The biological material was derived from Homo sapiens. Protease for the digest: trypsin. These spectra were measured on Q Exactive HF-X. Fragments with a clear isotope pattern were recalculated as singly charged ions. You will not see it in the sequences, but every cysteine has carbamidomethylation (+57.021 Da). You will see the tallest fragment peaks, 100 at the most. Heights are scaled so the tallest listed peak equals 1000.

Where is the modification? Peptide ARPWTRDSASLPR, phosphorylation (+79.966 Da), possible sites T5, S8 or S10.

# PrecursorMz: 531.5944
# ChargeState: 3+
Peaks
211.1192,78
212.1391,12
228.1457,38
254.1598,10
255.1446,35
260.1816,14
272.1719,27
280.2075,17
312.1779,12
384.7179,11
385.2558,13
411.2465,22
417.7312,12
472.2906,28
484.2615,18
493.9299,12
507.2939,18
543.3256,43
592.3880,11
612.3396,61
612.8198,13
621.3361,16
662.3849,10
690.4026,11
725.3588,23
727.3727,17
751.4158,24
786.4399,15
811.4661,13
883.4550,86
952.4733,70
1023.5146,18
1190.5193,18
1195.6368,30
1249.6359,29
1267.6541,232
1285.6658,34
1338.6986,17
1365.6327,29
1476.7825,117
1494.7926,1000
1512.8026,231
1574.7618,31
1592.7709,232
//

The location is S8: ARPWTRDS(+79.97)ASLPR. On the basis of y(4) at 472.2906 and y(5) at 543.3256, the site that fits is S8, not S10. Judged by b(6)(2+) at 384.7179 and b(7) at 883.4550, the fit is to S8 and not to T5.

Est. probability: 99%
Peak identities: 272.1719 -> y(2), 385.2558 -> y(3), 472.2906 -> y(4), 543.3256 -> y(5), 1365.6327 -> y(11), 228.1457 -> b(2), 384.7179 -> b(6)(2+), 883.4550 -> b(7), 254.1598 -> y(2)-H2O, 255.1446 -> y(2)-NH3, 727.3727 -> y(7)-H3PO4, 1267.6541 -> y(11)-H3PO4, 211.1192 -> b(2)-NH3, 952.4733 -> b(8)-H3PO4, 1023.5146 -> b(9)-H3PO4, 1190.5193 -> b(10)-H2O, 1592.7709 -> precursor